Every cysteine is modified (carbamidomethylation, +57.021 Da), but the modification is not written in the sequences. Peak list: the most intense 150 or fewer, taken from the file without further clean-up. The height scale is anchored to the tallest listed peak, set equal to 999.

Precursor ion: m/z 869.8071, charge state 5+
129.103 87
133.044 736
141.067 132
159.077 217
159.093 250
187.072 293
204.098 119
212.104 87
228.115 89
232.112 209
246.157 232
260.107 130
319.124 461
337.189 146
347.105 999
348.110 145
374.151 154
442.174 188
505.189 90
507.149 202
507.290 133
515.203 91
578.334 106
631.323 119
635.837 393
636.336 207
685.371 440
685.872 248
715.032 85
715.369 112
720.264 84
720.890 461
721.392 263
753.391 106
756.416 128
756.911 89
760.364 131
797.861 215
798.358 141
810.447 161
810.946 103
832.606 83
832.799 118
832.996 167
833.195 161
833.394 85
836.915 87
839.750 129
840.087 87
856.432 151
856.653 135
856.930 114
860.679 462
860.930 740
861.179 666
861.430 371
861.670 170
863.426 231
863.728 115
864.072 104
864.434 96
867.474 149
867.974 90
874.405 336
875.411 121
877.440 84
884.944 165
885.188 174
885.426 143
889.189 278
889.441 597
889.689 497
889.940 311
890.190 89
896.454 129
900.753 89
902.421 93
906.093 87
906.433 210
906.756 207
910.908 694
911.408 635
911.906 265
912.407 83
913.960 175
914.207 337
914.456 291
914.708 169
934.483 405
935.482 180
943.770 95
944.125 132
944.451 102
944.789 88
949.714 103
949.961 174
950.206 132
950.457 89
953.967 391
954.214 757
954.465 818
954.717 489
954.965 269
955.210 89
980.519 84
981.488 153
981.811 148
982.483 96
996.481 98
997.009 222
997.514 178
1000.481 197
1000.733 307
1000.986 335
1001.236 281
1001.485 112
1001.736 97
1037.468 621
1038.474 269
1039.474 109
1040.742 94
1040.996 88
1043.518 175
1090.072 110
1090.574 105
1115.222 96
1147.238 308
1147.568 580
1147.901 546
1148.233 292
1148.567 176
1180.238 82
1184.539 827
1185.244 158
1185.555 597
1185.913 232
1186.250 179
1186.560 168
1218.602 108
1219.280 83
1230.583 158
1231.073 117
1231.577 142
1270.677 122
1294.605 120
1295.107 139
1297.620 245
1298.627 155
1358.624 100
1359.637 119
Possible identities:
#1 GECWCVNPNTGKLIQGAPTIRGDPECHLFYNEQQEAR, 99%
Formula: C185H282N56O60S3
Precursor mass error: +2.1 ppm
Bonds covered: 17 of 36
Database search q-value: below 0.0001
Neutral mass: 4343.999 Da
Ions assigned: imm(C(cam)) = 133.044, a(2) = 159.077, imm(W) = 159.093, b(2) = 187.072, y(2) = 246.157, b(3) = 347.105, b(3) isotope = 348.110, int. CVN = 374.151, int. CWC = 507.149, y(5) = 631.323, y(6) = 760.364, y(12)++ = 797.861, y(12)++ isotope = 798.358, y(7) = 874.405, y(7) isotope = 875.411, y(23)+++ = 906.093, y(23)+++ isotope = 906.433, y(14)++ = 910.908, y(14)++ isotope = 911.408, y(14)++ 2nd isotope = 911.906, y(14)++ 3rd isotope = 912.407, y(25)+++ = 981.488, y(8) = 1037.468, y(8) isotope = 1038.474, y(8) 2nd isotope = 1039.474, y(30)+++ = 1147.238, y(30)+++ isotope = 1147.568, y(30)+++ 2nd isotope = 1147.901, y(30)+++ 3rd isotope = 1148.233, y(9) = 1184.539, y(31)+++ = 1185.244, y(20)++ = 1230.583, y(22)++ = 1294.605, y(22)++ isotope = 1295.107, y(10) = 1297.620, y(10) isotope = 1298.627, y(23)++ = 1358.624

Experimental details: The biological material was derived from Homo sapiens. Recorded for this sample: material: conditioned medium; extract: GFP-trap immunoprecipitation after DTBP cross-linking. The proteins underwent trypsin digestion. The spectra come from Q Exactive HF, and fragmentation was by HCD.